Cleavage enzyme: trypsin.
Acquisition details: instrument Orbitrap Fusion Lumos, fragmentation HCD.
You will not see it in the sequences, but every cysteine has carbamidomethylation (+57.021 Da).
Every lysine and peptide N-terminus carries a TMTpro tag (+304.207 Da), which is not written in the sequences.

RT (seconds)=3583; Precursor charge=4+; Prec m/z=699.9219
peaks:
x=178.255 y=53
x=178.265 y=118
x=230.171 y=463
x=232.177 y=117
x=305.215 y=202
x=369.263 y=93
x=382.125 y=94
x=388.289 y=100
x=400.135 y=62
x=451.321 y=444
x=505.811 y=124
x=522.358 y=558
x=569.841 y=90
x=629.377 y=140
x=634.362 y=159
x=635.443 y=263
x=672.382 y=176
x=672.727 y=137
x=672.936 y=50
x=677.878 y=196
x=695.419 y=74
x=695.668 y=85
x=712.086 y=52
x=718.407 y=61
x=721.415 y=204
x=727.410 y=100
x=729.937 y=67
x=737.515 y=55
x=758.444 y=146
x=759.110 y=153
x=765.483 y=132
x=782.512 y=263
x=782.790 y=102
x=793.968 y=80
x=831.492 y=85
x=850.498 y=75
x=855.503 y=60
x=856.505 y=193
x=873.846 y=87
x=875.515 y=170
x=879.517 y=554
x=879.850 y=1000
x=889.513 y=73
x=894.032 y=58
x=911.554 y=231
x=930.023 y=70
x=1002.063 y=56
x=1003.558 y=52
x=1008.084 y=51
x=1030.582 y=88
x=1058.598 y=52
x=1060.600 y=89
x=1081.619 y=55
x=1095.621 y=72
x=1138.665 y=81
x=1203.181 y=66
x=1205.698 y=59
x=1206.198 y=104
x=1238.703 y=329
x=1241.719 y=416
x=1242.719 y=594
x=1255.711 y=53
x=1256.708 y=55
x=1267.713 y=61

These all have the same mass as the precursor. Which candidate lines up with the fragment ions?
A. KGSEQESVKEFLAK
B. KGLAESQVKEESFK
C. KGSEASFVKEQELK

The answer is A, KGSEQESVKEFLAK.

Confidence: 0.99
Assignments: 305.215 [whole tag], 369.263 [b1 2+], 451.321 [y1], 505.811 [b4 2+], 522.358 [y2], 569.841 [b5 2+], 629.377 [b9 3+], 634.362 [b6 2+], 635.443 [y3], 677.878 [b7 2+], 695.419 [precursor-H2O 4+], 695.668 [precursor-NH3 4+], 718.407 [b8-H2O 2+], 721.415 [b11 3+], 727.410 [b8 2+], 737.515 [b1], 759.110 [b12 3+], 765.483 [y8 2+], 782.512 [y4], 782.790 [b13 3+], 894.032 [y10 2+], 911.554 [y5], 1002.063 [y12 2+], 1008.084 [b10 2+], 1030.582 [y13 2+], 1081.619 [b11 2+], 1138.665 [b5], 1267.713 [b6]